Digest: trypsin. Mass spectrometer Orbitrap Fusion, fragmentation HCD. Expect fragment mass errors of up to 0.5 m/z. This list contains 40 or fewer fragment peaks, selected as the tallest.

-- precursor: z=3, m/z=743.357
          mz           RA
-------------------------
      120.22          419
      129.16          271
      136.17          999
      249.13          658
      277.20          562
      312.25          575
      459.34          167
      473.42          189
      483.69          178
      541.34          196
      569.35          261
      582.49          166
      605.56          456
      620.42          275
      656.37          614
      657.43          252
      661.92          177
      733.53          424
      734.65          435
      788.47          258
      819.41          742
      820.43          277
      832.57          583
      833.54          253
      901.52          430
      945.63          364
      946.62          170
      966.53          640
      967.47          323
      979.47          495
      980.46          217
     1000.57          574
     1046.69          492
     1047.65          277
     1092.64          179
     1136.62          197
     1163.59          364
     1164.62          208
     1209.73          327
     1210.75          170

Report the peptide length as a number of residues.
A total of 19 residues.

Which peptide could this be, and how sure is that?
KYELSDNELAVFYSAADHR, high, 99%

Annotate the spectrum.
312.25	y2
569.35	y5
656.37	y6
819.41	y7
966.53	y8
483.69	y8 2+
1136.62	y10
979.47	b8
1092.64	b9
1163.59	b10
582.49	b10 2+
901.52	b16 2+
120.22	immonium F
136.17	immonium Y
657.43	y6 isotope
820.43	y7 isotope
967.47	y8 isotope
980.46	b8 isotope
1164.62	b10 isotope

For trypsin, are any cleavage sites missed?
Missed cleavages: 1; C-terminal to K1.

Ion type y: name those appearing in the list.
y2, y5, y6, y7, y8 and y10.